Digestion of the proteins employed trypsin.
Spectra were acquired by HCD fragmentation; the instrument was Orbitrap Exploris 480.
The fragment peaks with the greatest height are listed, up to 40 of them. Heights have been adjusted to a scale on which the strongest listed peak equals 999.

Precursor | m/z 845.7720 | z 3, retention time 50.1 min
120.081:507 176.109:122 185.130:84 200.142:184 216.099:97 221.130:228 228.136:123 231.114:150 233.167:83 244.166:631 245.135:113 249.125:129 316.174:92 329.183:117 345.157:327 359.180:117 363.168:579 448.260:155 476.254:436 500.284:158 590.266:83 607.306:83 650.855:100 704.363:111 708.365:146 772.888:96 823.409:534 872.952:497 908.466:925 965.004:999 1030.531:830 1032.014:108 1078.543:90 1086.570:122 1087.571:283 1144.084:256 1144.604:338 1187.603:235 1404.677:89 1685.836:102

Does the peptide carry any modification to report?
Negative.

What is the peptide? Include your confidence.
{"FTNLMLAVTEDLTDLSRDGAQPK": 0.99}

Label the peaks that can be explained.
244.166 -> y2+, 500.284 -> y5+, 1086.570 -> y10+, 1187.603 -> y11+, 650.855 -> y12++, 708.365 -> y13++, 772.888 -> y14++, 823.409 -> y15++, 872.952 -> y16++, 908.466 -> y17++, 965.004 -> y18++, 1030.531 -> y19++, 1144.084 -> y21++, 249.125 -> b2+, 363.168 -> b3+, 476.254 -> b4+, 607.306 -> b5+, 1078.543 -> y20-NH3++, 231.114 -> b2-H2O+, 345.157 -> b3-H2O+, 590.266 -> b5-NH3+, 221.130 -> a2+, 448.260 -> a4+, 185.130 -> internal LA, 200.142 -> internal NL-CO, 216.099 -> internal TN, 228.136 -> internal NL, 245.135 -> internal LM, 316.174 -> internal MLA, 329.183 -> internal TNL, 359.180 -> internal NLM, 120.081 -> imm. F

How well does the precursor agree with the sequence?
The theoretical m/z is 845.7635, which gives an error of +10.1 ppm.